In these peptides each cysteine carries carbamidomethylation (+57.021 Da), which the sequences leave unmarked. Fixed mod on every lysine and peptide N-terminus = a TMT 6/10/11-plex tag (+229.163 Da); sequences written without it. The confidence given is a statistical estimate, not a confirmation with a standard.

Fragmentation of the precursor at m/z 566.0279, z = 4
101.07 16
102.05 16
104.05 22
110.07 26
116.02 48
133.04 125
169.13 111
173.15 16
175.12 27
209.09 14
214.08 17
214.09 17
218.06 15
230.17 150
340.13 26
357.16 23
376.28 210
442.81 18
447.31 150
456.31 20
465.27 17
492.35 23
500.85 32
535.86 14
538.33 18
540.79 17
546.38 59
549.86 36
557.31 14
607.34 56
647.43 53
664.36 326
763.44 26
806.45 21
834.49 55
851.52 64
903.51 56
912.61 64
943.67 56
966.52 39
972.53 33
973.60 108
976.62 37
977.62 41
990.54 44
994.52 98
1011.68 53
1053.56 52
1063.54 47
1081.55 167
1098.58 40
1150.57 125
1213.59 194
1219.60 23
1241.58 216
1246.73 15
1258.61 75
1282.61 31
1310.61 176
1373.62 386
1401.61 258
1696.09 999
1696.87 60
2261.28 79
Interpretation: KSCCSCCPVGCAK, probability 99%
Modified residues: only the fixed ones
Chemical formula: C82[13C]12H160N23[15N]3O27S5
Precursor mass error: -1.7 ppm
Explained intensity: 47%
Bonds covered: 10 of 12
Neutral mass: 2260.082 Da
Residues the ladder does not order: K1-C3
Identified fragments:
* 133.04 = imm(C(cam))
* 230.17 = whole tag
* 357.16 = internal CPV
* 376.28 = y1
* 447.31 = y2
* 607.34 = y3
* 664.36 = y4
* 763.44 = y5
* 834.49 = b3
* 966.52 = a4
* 994.52 = b4
* 1053.56 = a5
* 1063.54 = b5-H2O
* 1081.55 = b5
* 1213.59 = a6
* 1241.58 = b6
* 1373.62 = a7
* 1401.61 = b7

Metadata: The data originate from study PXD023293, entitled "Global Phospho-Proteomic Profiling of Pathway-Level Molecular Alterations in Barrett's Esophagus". This one is from Homo sapiens. Recorded for this sample: material: esophageal biopsy; multiplexed: Barrett's esophagus, paired adjacent normal and non-Barrett's control biopsies. Protease used: trypsin. Tandem mass spectra were obtained on Q Exactive HF-X. Where isotope peaks gave a fragment's charge, it was converted to its singly charged m/z.